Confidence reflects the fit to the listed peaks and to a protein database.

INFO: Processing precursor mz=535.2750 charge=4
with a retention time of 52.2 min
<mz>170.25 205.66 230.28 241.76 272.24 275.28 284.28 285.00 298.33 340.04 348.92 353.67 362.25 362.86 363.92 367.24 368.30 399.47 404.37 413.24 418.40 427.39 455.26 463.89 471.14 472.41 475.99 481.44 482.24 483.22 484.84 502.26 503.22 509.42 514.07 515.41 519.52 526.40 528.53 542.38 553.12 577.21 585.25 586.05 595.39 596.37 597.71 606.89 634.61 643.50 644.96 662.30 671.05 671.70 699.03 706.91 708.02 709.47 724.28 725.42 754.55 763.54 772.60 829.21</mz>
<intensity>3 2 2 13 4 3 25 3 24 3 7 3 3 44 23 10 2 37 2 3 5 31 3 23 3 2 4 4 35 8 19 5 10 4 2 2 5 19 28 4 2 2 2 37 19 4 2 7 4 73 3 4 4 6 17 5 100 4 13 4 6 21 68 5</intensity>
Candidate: (+229.16)-HDLEEDDEEAPK(+229.16)PR
Certainty: 99%
Mods: a TMT 6/10/11-plex tag on the N-terminus and a TMT 6/10/11-plex tag on K12 | Intensity explained: 77% | Bond coverage: 11 of 13 | Species: Paratrimastix pyriformis | Neutral mass: 2137.071 Da | Order not shown by the fragments: P11-K12, P13-R14
Assigned peaks: y10++ at 708.02, y9++ at 643.50, y11++ at 772.60, b4++ at 362.86, y5++ at 399.47, y8++ at 586.05, b2 at 482.24, b5++ at 427.39, y7++ at 528.53, b3++ at 298.33, y6++ at 463.89, y11-H2O++ at 763.54, b6++ at 484.84, b3 at 595.39, y10-H2O++ at 699.03, b2++ at 241.76, b4 at 724.28, b1 at 367.24, b2 M+1 at 483.22, b8++ at 606.89, b10++ at 706.91, b4 M+1 at 725.42, y4-NH3 at 709.47, b3 M+1 at 596.37, b7++ at 542.38, y2 at 272.24, b1 M+1 at 368.30

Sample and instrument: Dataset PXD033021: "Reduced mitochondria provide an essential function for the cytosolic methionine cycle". The sample was obtained from Paratrimastix pyriformis. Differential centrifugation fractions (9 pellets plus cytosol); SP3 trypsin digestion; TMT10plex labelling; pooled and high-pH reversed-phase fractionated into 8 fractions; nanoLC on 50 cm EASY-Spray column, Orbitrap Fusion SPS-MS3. Conditions of this sample: material: cells; tmt channels: differential centrifugation subcellular fractions (LOPIT). Protein cleavage by trypsin. Precursors were fragmented using CID; instrument: Orbitrap Fusion. MS2 resolution: low (0.5 m/z tolerance).